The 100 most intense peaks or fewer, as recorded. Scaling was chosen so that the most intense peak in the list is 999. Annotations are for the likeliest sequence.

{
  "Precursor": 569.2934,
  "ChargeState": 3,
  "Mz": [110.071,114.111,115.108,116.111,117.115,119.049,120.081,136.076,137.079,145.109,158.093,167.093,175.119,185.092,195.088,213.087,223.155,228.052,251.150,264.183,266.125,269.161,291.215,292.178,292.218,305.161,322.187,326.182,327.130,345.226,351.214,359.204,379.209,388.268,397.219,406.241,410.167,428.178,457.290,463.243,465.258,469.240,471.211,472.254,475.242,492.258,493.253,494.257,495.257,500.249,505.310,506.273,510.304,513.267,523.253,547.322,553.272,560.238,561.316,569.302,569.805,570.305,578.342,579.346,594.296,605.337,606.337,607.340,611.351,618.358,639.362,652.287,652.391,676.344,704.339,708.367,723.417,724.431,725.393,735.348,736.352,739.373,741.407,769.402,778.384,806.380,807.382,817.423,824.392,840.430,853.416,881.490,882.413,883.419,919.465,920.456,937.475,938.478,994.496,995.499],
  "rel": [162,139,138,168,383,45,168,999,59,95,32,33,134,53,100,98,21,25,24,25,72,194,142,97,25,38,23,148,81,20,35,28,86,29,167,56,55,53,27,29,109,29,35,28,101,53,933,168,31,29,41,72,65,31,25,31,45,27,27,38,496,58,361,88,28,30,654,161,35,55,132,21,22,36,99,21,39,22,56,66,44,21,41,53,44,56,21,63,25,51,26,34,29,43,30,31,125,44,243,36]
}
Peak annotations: 110.071 = imm H | 114.111 = reporter ion | 115.108 = reporter ion | 116.111 = reporter ion | 117.115 = reporter ion | 120.081 = imm F | 136.076 = imm Y | 137.079 = imm Y iso1 | 145.109 = whole tag | 167.093 = internal GH-CO | 185.092 = internal PD-CO | 195.088 = internal GH | 213.087 = internal PD | 251.150 = y2-H2O | 264.183 = a1 | 266.125 = internal AGH | 269.161 = y2 | 292.178 = b1 | 326.182 = y3 | 327.130 = internal PDN | 351.214 = a2 | 379.209 = b2 | 397.219 = y4 | 428.178 = internal PDNT | 465.258 = a3 | 469.240 = y9(2+) | 475.242 = b3-H2O | 493.253 = b3 | 494.257 = b3 iso1 | 495.257 = b3 iso2 | 510.304 = y5 | 578.342 = a4 | 579.346 = a4 iso1 | 606.337 = b4 | 607.340 = b4 iso1 | 611.351 = y6 | 708.367 = y7-NH3 | 725.393 = y7 | 741.407 = a5 | 769.402 = b5 | 919.465 = y9-H2O | 920.456 = y9-NH3 | 937.475 = y9 | 938.478 = y9 iso1
Possible sequences:
* (+144.10)-FSNLYPDNTLAGHI, 99%
Error: -0.6 ppm | Share of listed intensity explained: 69% | Cleavages seen: 11 of 13 | Taxon: Mus musculus | Measured neutral mass: 1704.858 Da | Order not fixed by the main ion series: P6-D7, H13-I14

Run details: The sample was obtained from Mus musculus. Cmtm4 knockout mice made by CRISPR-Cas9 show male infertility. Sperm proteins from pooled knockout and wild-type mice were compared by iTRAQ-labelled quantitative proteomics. Experimental condition: material: sperm; itraq mix: Cmtm4 knockout and wild type. The sample was digested using trypsin. Instrument | Q Exactive.